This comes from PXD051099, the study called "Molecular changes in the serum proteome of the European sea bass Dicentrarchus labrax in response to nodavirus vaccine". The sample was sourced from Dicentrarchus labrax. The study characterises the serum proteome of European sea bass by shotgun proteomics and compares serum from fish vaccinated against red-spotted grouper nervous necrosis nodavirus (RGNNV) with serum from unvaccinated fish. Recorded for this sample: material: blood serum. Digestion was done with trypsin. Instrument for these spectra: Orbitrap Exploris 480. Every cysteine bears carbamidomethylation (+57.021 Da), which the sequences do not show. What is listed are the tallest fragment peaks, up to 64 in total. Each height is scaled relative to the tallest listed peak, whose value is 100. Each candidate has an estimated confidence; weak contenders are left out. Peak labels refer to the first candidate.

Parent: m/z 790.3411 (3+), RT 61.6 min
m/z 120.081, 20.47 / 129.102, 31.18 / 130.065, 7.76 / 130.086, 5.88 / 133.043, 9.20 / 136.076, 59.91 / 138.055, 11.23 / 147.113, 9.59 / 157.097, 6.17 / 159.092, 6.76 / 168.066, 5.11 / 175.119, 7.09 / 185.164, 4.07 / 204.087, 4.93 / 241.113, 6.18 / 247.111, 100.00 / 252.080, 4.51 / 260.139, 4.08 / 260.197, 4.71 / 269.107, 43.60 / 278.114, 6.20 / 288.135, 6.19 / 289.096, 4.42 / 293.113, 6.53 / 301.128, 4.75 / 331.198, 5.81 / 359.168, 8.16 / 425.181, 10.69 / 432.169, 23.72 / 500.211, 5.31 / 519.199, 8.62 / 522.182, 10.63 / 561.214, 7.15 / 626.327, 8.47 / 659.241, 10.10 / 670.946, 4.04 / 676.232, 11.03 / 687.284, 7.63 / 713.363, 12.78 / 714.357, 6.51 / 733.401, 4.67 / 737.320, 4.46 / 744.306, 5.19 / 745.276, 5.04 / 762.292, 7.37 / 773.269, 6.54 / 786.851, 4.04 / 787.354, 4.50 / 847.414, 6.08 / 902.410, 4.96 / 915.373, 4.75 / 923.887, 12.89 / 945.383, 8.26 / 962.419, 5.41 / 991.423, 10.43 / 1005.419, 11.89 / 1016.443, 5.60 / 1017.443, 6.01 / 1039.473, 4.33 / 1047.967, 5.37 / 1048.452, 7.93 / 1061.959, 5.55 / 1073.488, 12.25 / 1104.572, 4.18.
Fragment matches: 247.111 = y2, 359.168 = b3, 519.199 = b4, 687.284 = b6, 744.306 = b7, 945.383 = b9, 1073.488 = b10, 786.851 = b14 2+, 923.887 = b16 2+, 1005.419 = b17 2+, 1061.959 = b18 2+, 915.373 = b16-NH3 2+, 500.211 = internal PWTD, 133.043 = immonium C(cam), 136.076 = immonium Y, 159.092 = immonium W, 787.354 = b14 2+ isotope
Sequences that fit:
1. RSDCPAGSNKPWTDCNYLPM 99%
Formula: C99H149N29O33S3 | Calculated monoisotopic mass: 2368.0035 Da | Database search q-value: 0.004 | Protein's organism: Dicentrarchus labrax | Observed mass: 2368.001 Da